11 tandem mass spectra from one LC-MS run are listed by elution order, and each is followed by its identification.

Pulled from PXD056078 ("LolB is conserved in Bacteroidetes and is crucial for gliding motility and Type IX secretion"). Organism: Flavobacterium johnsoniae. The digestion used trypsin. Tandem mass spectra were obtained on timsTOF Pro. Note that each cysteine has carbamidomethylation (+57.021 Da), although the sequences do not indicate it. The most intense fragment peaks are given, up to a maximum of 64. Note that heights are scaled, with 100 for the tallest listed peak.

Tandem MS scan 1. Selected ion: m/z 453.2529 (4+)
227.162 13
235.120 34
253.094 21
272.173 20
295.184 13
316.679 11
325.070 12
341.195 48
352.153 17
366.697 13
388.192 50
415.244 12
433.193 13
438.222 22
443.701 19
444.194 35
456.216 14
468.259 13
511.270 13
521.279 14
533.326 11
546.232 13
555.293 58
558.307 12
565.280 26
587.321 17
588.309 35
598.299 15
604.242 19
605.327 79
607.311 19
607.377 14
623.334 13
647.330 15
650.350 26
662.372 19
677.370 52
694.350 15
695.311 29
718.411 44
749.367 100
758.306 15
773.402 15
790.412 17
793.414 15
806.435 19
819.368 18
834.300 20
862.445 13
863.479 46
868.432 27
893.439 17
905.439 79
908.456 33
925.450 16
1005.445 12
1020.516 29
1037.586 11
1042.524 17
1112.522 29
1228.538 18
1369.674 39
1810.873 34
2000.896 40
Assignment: SKPHLNIGTIGHVDHGK
Estimated probability: 0.90
Molecular formula: C79H128N26O23 | Calculated monoisotopic mass: 1808.9646 Da
Assignments: y7 749.367; y5 555.293; b6 677.370; y3 341.195; y10 1020.516; y4 456.216; y8 862.445; b8-18^2+ 415.244; y11-18^2+ 558.307

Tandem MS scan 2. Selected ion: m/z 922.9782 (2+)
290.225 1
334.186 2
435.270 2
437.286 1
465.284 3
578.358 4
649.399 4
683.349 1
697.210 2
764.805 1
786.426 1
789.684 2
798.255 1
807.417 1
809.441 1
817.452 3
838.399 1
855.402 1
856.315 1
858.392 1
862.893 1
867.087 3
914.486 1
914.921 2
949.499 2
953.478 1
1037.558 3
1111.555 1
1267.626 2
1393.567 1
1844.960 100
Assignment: ITHLIACSGTGGTISGTAK
Estimated probability: 0.90
Molecular formula: C77H133N23O27S | Calculated monoisotopic mass: 1843.9462 Da
Assignments: parent 1844.960; b5 578.358; b6 649.399; b4 465.284; y11 949.499; b3-18 334.186; b11 1111.555; a4 437.286; b9 953.478; b7 809.441; y17-17^2+ 807.417

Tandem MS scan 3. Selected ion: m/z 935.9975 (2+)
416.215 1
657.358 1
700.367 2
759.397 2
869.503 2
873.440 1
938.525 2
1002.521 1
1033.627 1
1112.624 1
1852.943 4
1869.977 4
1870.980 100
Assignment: TGKEIQVIENNQALADK
Estimated probability: 0.90
Molecular formula: C79H135N23O29 | Calculated monoisotopic mass: 1869.9796 Da
Assignments: parent 1870.980; b8 869.503; y7 759.397; y8 873.440; b6 657.358; b4 416.215

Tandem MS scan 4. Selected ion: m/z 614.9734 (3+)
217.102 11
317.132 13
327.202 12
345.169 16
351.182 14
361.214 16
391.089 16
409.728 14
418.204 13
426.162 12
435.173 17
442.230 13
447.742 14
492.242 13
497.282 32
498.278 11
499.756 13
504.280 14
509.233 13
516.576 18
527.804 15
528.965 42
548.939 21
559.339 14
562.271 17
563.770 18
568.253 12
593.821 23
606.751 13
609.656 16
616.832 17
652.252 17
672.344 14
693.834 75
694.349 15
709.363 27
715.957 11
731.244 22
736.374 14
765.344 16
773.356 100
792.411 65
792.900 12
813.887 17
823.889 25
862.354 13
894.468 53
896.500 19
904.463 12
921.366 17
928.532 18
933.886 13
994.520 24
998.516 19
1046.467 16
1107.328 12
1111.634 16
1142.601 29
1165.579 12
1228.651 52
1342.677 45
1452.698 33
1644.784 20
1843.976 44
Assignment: VVVCGYGDVGKGTAASFR
Estimated probability: 0.90
Molecular formula: C80H127N23O25S | Calculated monoisotopic mass: 1841.9094 Da
Assignments: y15^2+ 773.356; y9 894.468; y10^2+ 497.282; y7 709.363; y16 1644.784; y16-18^2+ 813.887; y9^2+ 447.742; y12 1165.579

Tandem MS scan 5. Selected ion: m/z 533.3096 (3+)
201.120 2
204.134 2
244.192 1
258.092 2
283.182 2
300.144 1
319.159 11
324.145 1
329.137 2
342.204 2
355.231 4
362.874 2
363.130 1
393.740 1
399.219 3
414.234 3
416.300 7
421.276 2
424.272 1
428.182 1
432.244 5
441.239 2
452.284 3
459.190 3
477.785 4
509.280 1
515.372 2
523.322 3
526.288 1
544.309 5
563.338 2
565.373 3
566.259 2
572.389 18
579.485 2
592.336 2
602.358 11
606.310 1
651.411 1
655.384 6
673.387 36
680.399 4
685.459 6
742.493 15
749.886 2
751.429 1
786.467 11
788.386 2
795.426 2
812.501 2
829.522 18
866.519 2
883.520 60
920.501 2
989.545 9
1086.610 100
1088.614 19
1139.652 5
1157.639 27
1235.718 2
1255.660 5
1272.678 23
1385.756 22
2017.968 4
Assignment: VLIDAPCSGLGVLKR
Estimated probability: 0.99
Molecular formula: C70H124N20O20S | Calculated monoisotopic mass: 1596.9021 Da
Assignments: y10 1086.610; y11 1157.639; y12 1272.678; y13 1385.756; y5 572.389; y8 829.522; y7 742.493; y9 989.545; y3 416.300; y6 685.459; y12-17 1255.660; y11-18 1139.652; y8-17 812.501; internal LID 342.204; internal PC 258.092; y4 515.372

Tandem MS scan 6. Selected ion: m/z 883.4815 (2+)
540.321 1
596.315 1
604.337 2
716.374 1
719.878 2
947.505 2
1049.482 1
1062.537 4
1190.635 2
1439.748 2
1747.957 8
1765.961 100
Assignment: ITITFKDETLENTIK
Estimated probability: 0.90
Molecular formula: C79H132N18O27 | Calculated monoisotopic mass: 1764.9509 Da
Assignments: parent 1765.961; y9 1062.537; y5 604.337; y10 1190.635; y8 947.505; y12^2+ 719.878

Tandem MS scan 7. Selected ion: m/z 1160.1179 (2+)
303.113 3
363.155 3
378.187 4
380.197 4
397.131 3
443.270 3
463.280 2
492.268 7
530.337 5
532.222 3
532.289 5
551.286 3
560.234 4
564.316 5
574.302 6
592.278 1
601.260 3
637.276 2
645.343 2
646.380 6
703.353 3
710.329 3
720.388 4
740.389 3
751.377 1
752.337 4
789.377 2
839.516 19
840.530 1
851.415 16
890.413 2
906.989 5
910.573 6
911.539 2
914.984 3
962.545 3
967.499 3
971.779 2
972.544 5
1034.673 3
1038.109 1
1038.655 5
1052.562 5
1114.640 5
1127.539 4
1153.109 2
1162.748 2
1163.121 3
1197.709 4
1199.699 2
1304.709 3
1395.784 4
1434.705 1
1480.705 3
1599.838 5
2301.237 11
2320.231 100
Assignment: MVFITAGMGGGTGTGAAPVIAQLAK
Estimated probability: 0.90
Molecular formula: C102H171N27O30S2 | Calculated monoisotopic mass: 2318.2127 Da
Assignments: b8 851.415; y9 910.573; b5-18 574.302; y5 530.337; y18 1599.838; b3 378.187; b7 720.388; b17 1480.705; y21^2+ 914.984; b9-18 890.413; b6-18 645.343

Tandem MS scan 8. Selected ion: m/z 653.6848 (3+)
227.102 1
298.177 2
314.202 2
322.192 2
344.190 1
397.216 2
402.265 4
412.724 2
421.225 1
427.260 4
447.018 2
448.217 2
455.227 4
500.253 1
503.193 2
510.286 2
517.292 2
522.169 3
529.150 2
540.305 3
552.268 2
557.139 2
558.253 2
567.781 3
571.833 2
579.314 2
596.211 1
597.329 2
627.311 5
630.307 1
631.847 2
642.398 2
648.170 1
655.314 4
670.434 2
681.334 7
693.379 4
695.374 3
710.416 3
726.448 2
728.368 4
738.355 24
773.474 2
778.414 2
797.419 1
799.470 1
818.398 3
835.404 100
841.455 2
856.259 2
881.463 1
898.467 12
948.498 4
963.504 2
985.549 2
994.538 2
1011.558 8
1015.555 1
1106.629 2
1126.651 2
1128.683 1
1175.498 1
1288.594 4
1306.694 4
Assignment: MGLPEVTLGLIPGYGGTQR
Estimated probability: 0.90
Molecular formula: C87H143N23O26S | Calculated monoisotopic mass: 1958.0295 Da
Assignments: y8 835.404; y7 738.355; b9 898.467; b10 1011.558; y6 681.334; b6 627.311; b7 728.368; y9 948.498; internal PEVTL 540.305; b8 841.455; b11-18 1106.629; internal PEVTLG 597.329; y5-18 500.253; internal PE 227.102

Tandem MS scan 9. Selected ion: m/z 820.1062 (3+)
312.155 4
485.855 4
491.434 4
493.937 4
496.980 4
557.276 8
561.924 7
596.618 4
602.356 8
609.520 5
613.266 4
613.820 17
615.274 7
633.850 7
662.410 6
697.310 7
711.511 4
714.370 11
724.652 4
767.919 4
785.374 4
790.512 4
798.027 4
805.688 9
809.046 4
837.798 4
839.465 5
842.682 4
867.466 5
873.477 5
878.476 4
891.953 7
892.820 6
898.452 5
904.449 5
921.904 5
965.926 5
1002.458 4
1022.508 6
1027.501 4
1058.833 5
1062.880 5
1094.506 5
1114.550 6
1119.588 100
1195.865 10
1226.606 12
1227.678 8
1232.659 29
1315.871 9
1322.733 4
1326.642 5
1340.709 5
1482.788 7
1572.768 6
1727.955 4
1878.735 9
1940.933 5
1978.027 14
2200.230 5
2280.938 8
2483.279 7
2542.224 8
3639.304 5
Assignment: GESVQNVALSQILPSGFEIVNTR
Estimated probability: 0.90
Molecular formula: C107H176N30O36 | Calculated monoisotopic mass: 2457.2864 Da
Assignments: y10 1119.588; y11 1232.659; y6-17 714.370; y5 602.356; b7-17 697.310; b6 615.274; y9 1022.508; b9 898.452; b8 785.374; y16-17 1727.955; y7 878.476

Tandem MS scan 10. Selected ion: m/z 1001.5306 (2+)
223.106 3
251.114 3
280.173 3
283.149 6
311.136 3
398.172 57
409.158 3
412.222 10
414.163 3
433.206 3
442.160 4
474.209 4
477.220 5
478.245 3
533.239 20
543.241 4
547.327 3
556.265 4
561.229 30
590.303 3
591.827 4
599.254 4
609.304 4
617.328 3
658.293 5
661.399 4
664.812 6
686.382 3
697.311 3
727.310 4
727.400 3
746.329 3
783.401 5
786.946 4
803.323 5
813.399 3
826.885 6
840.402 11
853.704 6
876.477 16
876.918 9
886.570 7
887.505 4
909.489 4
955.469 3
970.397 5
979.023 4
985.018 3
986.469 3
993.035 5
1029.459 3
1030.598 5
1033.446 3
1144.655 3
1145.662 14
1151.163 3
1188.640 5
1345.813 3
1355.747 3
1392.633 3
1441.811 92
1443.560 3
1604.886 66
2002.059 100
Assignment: SYFYPSINGSLILSEALK
Estimated probability: 0.90
Molecular formula: C94H144N20O28 | Calculated monoisotopic mass: 2001.0459 Da
Assignments: y14 1441.811; y15 1604.886; b3 398.172; b4 561.229; a4 533.239; y16^2+ 876.477; b7-18 840.402; y8 886.570; y10 1030.598; b5 658.293; parent-17^2+ 993.035; b6-18 727.310; internal YF 311.136; y11 1144.655; a2 223.106; b9 1029.459

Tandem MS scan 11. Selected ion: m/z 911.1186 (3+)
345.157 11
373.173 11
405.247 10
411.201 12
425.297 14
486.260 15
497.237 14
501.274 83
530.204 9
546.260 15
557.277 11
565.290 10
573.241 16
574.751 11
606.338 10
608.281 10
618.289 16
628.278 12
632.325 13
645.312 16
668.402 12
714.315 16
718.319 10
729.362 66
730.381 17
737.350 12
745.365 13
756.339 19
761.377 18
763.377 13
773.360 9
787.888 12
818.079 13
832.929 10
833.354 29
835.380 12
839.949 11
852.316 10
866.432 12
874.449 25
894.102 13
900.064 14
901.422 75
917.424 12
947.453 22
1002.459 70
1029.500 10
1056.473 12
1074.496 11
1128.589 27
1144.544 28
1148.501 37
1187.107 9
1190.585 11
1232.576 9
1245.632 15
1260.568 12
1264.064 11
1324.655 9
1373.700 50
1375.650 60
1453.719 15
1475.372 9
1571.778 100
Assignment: NMVTGAAQM(+15.99)DGAILVVAATDGPMPQTR
Estimated probability: 0.90
Molecular formula: C113H191N33O39S3 | Calculated monoisotopic mass: 2730.3139 Da
Assignments: y4 501.274; y8 901.422; y9 1002.459; y6 729.362; y11 1144.544; b8-17 756.339; b7 645.312; y5 632.325; a8 745.365; b7-17 628.278; y10-17 1056.473; y17-18^2+ 839.949; b3 345.157; y13-18 1324.655; b8 773.360